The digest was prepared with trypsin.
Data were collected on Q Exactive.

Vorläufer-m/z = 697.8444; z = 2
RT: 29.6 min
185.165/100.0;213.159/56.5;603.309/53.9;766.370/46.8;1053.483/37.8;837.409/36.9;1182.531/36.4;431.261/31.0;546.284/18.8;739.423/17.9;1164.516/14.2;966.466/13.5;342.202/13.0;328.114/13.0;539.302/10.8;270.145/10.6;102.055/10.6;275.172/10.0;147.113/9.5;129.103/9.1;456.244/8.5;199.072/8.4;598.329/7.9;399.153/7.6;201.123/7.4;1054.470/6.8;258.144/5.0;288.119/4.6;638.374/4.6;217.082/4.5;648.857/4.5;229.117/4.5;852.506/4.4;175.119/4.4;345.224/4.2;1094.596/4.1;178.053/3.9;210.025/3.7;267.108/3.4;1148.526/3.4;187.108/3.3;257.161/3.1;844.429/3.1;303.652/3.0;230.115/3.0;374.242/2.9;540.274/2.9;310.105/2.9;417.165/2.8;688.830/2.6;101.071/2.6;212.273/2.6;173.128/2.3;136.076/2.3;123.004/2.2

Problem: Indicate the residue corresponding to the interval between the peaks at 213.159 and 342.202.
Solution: Here the gap is 129.043, a match for glutamate (E) with its residue mass of 129.043.

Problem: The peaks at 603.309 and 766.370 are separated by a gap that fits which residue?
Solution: Here the gap is 163.061, a match for tyrosine (Y) with its residue mass of 163.063.

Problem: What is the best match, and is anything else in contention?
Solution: LVESEAYGN(+0.98)GVQK (99%)

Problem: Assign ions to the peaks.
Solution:
* 101.07 = imm. Q
* 102.06 = imm. E
* 129.10 = y1-H2O
* 136.08 = imm. Y
* 147.11 = y1
* 185.17 = a2
* 199.07 = int(ES-H2O)
* 201.12 = int(VE-CO)
* 213.16 = b2
* 217.08 = int(ES)
* 229.12 = int(VE)
* 257.16 = y2-H2O
* 258.14 = y2-NH3
* 275.17 = y2
* 288.12 = int(SEA)
* 342.20 = b3
* 374.24 = y3
* 417.17 = int(ESEA)
* 431.26 = y4
* 546.28 = y5
* 603.31 = y6
* 688.83 = prec-H2O 2+
* 766.37 = y7
* 837.41 = y8
* 1053.48 = y10
* 1164.52 = y11-H2O
* 1182.53 = y11

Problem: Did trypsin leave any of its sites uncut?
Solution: Count: 0.

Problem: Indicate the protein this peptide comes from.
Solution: Bacterial bifunctional deaminase-reductase C-terminal domain-containing protein (RAM_17445, A0A9R0NWK7), residues 172 to 184.